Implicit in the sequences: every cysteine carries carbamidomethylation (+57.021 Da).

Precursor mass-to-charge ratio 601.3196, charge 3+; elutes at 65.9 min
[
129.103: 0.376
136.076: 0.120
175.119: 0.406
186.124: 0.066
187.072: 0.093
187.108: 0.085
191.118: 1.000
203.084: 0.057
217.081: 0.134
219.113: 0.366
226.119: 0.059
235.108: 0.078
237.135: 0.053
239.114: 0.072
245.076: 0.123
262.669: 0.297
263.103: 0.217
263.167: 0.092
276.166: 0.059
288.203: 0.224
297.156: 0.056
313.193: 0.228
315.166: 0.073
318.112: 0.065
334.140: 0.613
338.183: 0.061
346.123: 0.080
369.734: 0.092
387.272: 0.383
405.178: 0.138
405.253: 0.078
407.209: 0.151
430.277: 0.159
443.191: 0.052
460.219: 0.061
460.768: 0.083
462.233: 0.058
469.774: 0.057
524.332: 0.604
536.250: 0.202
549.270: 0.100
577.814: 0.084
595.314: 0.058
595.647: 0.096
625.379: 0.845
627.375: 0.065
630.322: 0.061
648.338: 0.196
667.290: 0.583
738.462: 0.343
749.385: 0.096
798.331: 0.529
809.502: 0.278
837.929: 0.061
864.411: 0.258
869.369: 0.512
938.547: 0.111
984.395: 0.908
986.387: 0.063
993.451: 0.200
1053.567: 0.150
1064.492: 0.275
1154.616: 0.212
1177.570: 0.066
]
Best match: KGEFSVTDEALTHVIR (prob. 99%)
Modifications: none; Formula: C79H128N22O26; Precursor mass error: -0.0 ppm; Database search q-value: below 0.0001; Taxon: Paracoccus denitrificans; Observed mass: 1800.937 Da; Order not fixed by the main ion series: K1-G2
Peaks accounted for:
175.119	y_1
186.124	b_2
187.072	GE internal
187.108	SV internal
217.081	TD internal
235.108	FS internal
237.135	HV internal
239.114	TH internal
245.076	DE internal
262.669	y_4^2
288.203	y_2
297.156	b_3-H2O
313.193	y_5^2
315.166	b_3
338.183	THV internal
346.123	TDE internal
369.734	y_6^2
387.272	y_3
405.253	y_7^2
460.768	y_8-H2O^2
462.233	b_4
469.774	y_8^2
524.332	y_4
549.270	b_5
577.814	y_10^2
595.314	precursor-H2O^3
595.647	precursor-NH3^3
625.379	y_5
630.322	b_6-H2O
648.338	b_6
738.462	y_6
749.385	b_7
809.502	y_7
864.411	b_8
938.547	y_8
993.451	b_9
1053.567	y_9
1064.492	b_10
1154.616	y_10
1177.570	b_11
Probably mixed in: AFDAMMEMTR (2+), giving b_2 219.113, y_2 276.166, b_3 334.140, b_4 405.178, y_3 407.209, y_4 536.250, y_5 667.290, y_6 798.331, y_7 869.369, y_8 984.395

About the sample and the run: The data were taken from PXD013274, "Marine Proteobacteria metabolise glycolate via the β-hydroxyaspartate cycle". The sample material stems from Paracoccus denitrificans PD1222. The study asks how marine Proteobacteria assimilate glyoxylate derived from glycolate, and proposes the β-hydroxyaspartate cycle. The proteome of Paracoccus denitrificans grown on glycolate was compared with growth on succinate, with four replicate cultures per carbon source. Sample conditions: strain: PD1222; material: cells; time: mid-exponential phase; extract: SDS lysate, tryptic peptides (SP3). The digest was prepared with trypsin. Data were collected on Q Exactive.